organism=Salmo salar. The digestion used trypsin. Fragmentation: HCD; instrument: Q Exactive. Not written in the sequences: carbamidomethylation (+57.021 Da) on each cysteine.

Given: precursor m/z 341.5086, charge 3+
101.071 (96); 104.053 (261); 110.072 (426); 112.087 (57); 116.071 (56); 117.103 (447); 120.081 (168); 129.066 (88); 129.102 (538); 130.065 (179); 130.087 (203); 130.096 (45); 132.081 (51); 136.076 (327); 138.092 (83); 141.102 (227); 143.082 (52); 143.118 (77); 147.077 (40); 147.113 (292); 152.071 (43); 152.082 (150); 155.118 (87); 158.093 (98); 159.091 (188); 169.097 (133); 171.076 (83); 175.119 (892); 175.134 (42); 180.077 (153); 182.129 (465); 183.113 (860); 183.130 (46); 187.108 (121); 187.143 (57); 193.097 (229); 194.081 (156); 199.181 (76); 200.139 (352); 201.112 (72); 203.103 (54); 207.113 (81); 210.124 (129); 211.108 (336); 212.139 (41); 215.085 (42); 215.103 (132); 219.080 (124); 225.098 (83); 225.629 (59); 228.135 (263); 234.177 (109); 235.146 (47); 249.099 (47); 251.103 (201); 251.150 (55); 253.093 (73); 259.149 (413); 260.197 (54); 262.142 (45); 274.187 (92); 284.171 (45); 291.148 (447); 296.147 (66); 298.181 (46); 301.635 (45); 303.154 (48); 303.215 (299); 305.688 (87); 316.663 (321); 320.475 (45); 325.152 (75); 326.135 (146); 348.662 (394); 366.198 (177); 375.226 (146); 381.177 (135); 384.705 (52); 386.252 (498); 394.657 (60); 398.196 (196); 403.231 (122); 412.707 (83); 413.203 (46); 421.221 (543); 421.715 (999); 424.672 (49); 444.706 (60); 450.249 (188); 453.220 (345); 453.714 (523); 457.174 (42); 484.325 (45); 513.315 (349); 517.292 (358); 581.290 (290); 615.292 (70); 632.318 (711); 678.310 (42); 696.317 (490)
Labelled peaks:
  101.071 immonium Q
  104.053 immonium M
  112.087 immonium R-NH3
  158.093 y1-NH3
  175.119 y1
  200.139 a2
  210.124 b2-H2O
  211.108 b2-NH3
  225.629 y3++
  228.135 b2
  259.149 y4-CH4SO++
  291.148 y4++
  303.215 y2
  316.663 y5-CH4SO++
  348.662 y5++
  366.198 y6-CH4SO++
  386.252 y3-CH4SO
  398.196 y6++
  450.249 y3
  453.220 y7-H2O++
  453.714 y7-NH3++
  517.292 y4-CH4SO
  581.290 y4
  632.318 y5-CH4SO
  678.310 y5-H2O
  696.317 y5
Suggested sequence: VQVDMM[Oxidation]KR
Conf.: secure, 98%
Competing matches: nothing close
Theoretical neutral mass: 1021.5049 Da | Mass error: -0.9 ppm | Matched intensity: 43% | Order taken from the database: V1-Q2